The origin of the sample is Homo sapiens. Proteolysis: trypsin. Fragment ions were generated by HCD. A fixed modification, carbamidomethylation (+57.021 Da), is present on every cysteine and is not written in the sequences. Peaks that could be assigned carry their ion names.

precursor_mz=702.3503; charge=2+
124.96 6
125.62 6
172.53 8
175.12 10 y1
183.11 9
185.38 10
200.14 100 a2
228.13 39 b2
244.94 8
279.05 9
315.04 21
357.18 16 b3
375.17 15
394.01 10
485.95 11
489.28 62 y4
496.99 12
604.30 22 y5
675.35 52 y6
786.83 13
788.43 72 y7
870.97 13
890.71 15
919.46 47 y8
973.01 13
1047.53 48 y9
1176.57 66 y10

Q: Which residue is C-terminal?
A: Arginine (R).

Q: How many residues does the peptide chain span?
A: The peptide is 12 residues long.

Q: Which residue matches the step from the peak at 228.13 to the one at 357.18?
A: The gap equals 129.05 and corresponds to glutamine (Q) with deamidation, which has a residue mass of 129.04.

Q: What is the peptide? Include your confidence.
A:
* NIQ[Deamidated]QMLADSINR (prob. 99%)

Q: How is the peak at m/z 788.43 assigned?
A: For m/z 788.43, the assignment is y7: the last 7 residues (LADSINR), charge 1+.

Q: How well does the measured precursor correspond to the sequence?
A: The m/z calculates to 702.3510, so the error is -1.0 ppm.

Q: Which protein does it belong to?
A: SH2 domain-containing protein 4A (SH2D4A, Q9H788), residues 179 to 190.

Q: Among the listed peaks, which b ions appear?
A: b2 and b3.